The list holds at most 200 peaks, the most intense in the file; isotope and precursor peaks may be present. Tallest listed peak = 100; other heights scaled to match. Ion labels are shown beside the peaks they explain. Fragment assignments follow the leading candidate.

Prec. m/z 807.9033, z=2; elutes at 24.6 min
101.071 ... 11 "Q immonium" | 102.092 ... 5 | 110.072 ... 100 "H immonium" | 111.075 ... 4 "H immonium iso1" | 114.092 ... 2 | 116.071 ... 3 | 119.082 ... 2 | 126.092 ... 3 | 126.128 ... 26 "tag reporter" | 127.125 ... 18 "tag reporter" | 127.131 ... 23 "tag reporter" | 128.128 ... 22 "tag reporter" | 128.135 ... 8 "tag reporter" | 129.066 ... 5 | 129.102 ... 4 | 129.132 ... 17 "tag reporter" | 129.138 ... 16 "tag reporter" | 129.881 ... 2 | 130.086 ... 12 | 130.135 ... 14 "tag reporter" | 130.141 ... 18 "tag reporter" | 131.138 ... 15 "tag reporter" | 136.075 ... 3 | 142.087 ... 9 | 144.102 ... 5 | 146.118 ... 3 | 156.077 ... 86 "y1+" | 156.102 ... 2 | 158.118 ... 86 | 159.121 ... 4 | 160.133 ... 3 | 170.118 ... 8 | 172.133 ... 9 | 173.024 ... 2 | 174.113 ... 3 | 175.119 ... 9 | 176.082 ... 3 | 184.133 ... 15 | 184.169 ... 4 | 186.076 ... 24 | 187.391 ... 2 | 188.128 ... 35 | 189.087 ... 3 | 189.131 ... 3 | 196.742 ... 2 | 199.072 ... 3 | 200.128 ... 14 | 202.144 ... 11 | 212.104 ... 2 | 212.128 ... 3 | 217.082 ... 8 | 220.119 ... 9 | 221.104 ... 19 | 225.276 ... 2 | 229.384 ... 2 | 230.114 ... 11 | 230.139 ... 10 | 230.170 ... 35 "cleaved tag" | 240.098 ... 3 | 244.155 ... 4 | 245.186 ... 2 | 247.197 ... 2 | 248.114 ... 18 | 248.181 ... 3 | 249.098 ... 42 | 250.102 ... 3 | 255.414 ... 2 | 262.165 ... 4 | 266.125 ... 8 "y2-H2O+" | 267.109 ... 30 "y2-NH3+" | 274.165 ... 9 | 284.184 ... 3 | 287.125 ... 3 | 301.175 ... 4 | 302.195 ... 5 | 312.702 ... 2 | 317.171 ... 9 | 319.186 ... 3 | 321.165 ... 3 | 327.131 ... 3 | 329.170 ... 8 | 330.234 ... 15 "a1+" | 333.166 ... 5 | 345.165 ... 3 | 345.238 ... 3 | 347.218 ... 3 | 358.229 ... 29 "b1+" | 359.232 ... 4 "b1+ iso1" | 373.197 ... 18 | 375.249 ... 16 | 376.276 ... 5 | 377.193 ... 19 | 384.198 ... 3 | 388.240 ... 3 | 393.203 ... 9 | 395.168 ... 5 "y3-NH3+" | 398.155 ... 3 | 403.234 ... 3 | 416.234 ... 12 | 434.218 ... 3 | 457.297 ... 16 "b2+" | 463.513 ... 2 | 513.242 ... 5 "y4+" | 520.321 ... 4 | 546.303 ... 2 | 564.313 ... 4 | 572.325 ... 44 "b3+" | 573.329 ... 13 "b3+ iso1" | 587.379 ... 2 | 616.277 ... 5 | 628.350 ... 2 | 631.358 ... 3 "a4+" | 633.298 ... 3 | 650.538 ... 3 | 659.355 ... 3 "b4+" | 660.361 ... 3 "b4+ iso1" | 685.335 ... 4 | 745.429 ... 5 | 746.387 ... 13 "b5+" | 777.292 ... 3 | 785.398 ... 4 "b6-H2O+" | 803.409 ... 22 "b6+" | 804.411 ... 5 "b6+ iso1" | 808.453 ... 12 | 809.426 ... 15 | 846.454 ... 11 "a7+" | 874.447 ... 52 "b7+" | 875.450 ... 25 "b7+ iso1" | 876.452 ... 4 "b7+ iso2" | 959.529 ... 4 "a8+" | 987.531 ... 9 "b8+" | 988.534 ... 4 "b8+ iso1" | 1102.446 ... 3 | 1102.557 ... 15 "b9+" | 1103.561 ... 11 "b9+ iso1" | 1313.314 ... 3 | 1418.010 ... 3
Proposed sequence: [TMT6plex]-QVDSSGAIDTQQH
Chance of being right: 0.99
Not ruled out: n/a
Error: +4.5 ppm
Intensity explained: 53%
Backbone bonds with an ion: 10 of 12
Species: Mus musculus
Precursor neutral mass: 1613.792 Da
Peptide ends: one end was not made by the enzyme
Order not fixed by the main ion series: T10-Q12

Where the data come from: The sample material stems from Mus musculus. Conditions of this sample: strain: C57BL/6 background; material: tibialis anterior muscle; health: mixed: healthy and Duchenne muscular dystrophy models; multiplexed genotypes: wild type, mdx, mdx52 (3 mice each); fraction: IEF fraction 15. The digesting enzyme was trypsin. These are HCD spectra acquired on Q Exactive.